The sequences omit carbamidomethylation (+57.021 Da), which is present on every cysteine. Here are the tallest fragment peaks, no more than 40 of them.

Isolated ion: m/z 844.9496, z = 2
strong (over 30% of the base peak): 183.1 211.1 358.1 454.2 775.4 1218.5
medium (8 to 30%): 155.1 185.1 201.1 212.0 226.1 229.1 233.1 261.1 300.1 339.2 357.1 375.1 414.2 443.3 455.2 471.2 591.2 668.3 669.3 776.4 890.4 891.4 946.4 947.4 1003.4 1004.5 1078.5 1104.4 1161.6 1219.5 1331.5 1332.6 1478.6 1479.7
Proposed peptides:
1. PIFLNTIDPSHPMAK[Label:13C(6)15N(2)]	0.99
Modified residues: a heavy SILAC label on K15
Chemical formula: C71[13C]6H121N17[15N]2O21S
Error: -0.0 ppm
Source protein: Alanine--tRNA ligase, cytoplasmic (AARS1, P49588)
Observed mass: 1687.885 Da
Peaks accounted for:
y1+	155.1
a2+	183.1
b2+	211.1
y2+	226.1
y3-H2O+	339.2
y3+	357.1
b3+	358.1
a4+	443.3
y4+	454.2
y4+ M+1	455.2
b4+	471.2
y5+	591.2
b6-H2O+	668.3
y7+	775.4
y7+ M+1	776.4
y8+	890.4
y8+ M+1	891.4
y9+	1003.4
y10+	1104.4
y11+	1218.5
y11+ M+1	1219.5
y12+	1331.5
y13+	1478.6
y13+ M+1	1479.7

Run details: The sample was sourced from Homo sapiens. Instrument of acquisition: Orbitrap Fusion. Fragment tolerance: 0.5 m/z.